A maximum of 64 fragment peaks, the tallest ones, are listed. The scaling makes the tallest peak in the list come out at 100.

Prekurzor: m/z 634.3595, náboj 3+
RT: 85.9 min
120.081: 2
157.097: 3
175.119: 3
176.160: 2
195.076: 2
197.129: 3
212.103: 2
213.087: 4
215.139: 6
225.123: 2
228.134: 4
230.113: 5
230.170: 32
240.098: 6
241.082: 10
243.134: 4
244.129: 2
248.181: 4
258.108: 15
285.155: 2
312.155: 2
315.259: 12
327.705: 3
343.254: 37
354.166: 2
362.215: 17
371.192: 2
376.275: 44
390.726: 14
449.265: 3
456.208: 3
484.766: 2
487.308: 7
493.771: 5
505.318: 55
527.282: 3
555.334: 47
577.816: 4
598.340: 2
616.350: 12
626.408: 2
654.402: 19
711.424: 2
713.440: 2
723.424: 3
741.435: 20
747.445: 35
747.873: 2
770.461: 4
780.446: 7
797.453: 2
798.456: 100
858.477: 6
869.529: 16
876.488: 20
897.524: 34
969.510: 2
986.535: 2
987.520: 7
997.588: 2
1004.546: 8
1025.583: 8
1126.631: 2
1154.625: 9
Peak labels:
m/z 157.097: int. GV
m/z 213.087: int. PD
m/z 215.139: int. EL-CO
m/z 225.123: int. EL-H2O
m/z 228.134: int. VQ
m/z 230.113: int. QE-CO
m/z 230.170: whole tag
m/z 240.098: int. QE-H2O
m/z 243.134: int. EL
m/z 244.129: int. VSG
m/z 258.108: int. QE
m/z 285.155: int. GVQ
m/z 312.155: int. PDV
m/z 315.259: a(1)
m/z 343.254: b(1)
m/z 371.192: int. QEL
m/z 376.275: y(1)
m/z 456.208: int. PDVSG
m/z 487.308: y(2)-H2O
m/z 493.771: y(6)-H2O^2
m/z 505.318: y(2)
m/z 555.334: b(3)
m/z 616.350: y(3)-H2O
m/z 626.408: a(4)
m/z 654.402: b(4)
m/z 713.440: a(5)
m/z 723.424: b(5)-H2O
m/z 741.435: b(5)
m/z 747.445: y(4)
m/z 770.461: a(6)
m/z 780.446: b(6)-H2O
m/z 798.456: b(6)
m/z 858.477: y(5)-H2O
m/z 869.529: a(7)
m/z 876.488: y(5)
m/z 897.524: b(7)
m/z 986.535: y(6)-H2O
m/z 987.520: y(6)-NH3
m/z 997.588: a(8)
m/z 1004.546: y(6)
m/z 1025.583: b(8)
m/z 1126.631: a(9)
m/z 1154.625: b(9)
Peptide: [+229.1629]-IPDVSGVQELEEK[+229.1629] [99%]
Chemical formula: C78[13C]8H143N17[15N]2O28; Precursor mass error: +0.4 ppm; Explained intensity: 88%; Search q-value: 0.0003; Order taken from the database: P2-D3, L10-E11

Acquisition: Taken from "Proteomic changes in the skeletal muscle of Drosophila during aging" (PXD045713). The origin of the sample is Drosophila melanogaster. Recorded for this sample: run type: fraction series; strain: w1118; material: thorax (skeletal muscle), male; mixed conditions: age 1 week and 8 weeks; fraction: 13. Proteins were subjected to digestion with trypsin. Mass spectrometer Orbitrap Fusion, fragmentation HCD.